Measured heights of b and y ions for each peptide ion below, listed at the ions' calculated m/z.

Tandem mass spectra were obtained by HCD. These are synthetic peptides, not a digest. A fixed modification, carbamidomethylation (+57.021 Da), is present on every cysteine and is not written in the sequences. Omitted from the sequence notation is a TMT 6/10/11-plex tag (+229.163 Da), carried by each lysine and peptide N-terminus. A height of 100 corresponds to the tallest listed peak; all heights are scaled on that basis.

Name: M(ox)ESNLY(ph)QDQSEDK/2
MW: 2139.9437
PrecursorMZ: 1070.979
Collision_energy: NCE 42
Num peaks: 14
376.276 100 y(1)
377.206 7 b(1)
491.303 23 y(2)
506.248 5 b(2)
593.280 3 b(3)
620.345 13 y(3)
661.279 1 y(8)++
707.377 18 y(4)
820.407 2 b(5)
835.436 21 y(5)
950.463 10 y(6)
1078.521 7 y(7)
1321.551 3 y(8)
1434.635 1 y(9)

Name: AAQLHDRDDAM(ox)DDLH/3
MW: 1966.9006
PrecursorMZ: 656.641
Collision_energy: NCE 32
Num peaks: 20
156.077 100 y(1)
269.161 33 y(2)
301.207 2 b(1)
372.244 1 b(2)
384.188 8 y(3)
433.240 1 b(6)++
500.303 4 b(3)
511.291 2 b(7)++
552.225 2 y(9)++
568.804 9 b(8)++
613.387 6 b(4)
626.318 24 b(9)++
661.836 4 b(10)++
717.287 3 y(6)
735.354 2 b(11)++
750.446 2 b(5)
792.867 11 b(12)++
850.381 80 b(13)++
865.473 7 b(6)
906.923 25 b(14)++

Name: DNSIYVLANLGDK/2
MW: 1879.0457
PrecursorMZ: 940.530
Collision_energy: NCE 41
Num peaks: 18
345.197 41 b(1)
376.276 79 y(1)
459.240 34 b(2)
491.303 11 y(2)
546.272 100 b(3)
548.324 29 y(3)
659.356 77 b(4)
661.408 16 y(4)
775.451 13 y(5)
822.419 89 b(5)
846.488 16 y(6)
921.488 41 b(6)
959.572 12 y(7)
1034.572 15 b(7)
1058.641 5 y(8)
1105.609 6 b(8)
1219.652 4 b(9)
1221.704 4 y(9)

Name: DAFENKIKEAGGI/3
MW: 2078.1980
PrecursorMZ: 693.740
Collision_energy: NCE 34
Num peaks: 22
132.102 5 y(1)
189.123 4 y(2)
246.145 4 y(3)
345.197 100 b(1)
416.234 33 b(2)
446.225 1 y(5)
563.303 20 b(3)
582.327 43 b(6)++
637.416 14 y(8)++
638.869 23 b(7)++
692.345 25 b(4)
758.959 10 y(10)++
803.482 39 y(6)
806.388 6 b(5)
817.498 4 b(8)++
832.493 12 y(11)++
868.011 40 y(12)++
882.019 2 b(9)++
916.567 12 y(7)
917.538 6 b(10)++
1163.646 2 b(6)
1276.730 1 b(7)

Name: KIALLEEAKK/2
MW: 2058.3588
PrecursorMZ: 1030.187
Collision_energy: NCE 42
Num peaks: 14
376.276 71 y(1)
587.428 100 b(1)
628.405 11 b(7)++
700.512 31 b(2)
733.534 36 y(2)
771.549 53 b(3)
804.571 19 y(3)
884.633 26 b(4)
933.613 10 y(4)
997.717 14 b(5)
1126.760 10 b(6)
1175.740 12 y(6)
1255.803 17 b(7)
1326.840 12 b(8)

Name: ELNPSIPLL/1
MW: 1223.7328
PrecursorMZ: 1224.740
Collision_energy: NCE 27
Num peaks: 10
342.239 5 y(3)
359.213 3 b(1)
472.297 6 b(2)
586.340 28 b(3)
639.408 4 y(6)
683.393 2 b(4)
770.425 22 b(5)
883.509 100 b(6)
980.561 1 b(7)
1093.646 8 b(8)

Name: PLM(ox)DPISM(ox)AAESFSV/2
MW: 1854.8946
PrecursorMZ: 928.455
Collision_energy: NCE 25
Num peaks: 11
205.118 18 y(2)
352.187 7 y(3)
439.219 7 y(4)
702.369 20 b(4)
912.506 100 b(6)
999.538 16 b(7)
1146.574 24 b(8)
1217.611 21 b(9)
1288.648 26 b(10)
1417.690 24 b(11)
1504.723 9 b(12)

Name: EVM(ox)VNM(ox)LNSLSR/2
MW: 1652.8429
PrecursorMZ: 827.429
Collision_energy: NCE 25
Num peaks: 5
175.119 50 y(1)
359.213 100 b(1)
458.281 75 b(2)
704.385 25 b(4)
1295.645 25 y(11)

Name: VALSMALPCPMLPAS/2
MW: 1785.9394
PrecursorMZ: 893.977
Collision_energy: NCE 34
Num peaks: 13
274.140 41 y(3)
329.239 4 b(1)
387.224 6 y(4)
513.360 5 b(3)
600.392 10 b(4)
615.317 4 y(6)
731.432 14 b(5)
802.469 62 b(6)
872.400 4 y(8)
915.553 100 b(7)
1172.637 21 b(9)
1400.730 5 b(11)
1513.814 9 b(12)

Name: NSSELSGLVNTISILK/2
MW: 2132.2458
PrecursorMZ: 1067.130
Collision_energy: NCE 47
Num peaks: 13
344.213 56 b(1)
376.276 65 y(1)
431.245 39 b(2)
489.360 38 y(2)
518.277 41 b(3)
602.444 8 y(3)
647.320 100 b(4)
689.476 17 y(4)
760.404 32 b(5)
847.436 28 b(6)
904.457 63 b(7)
1017.541 24 b(8)
1116.610 6 b(9)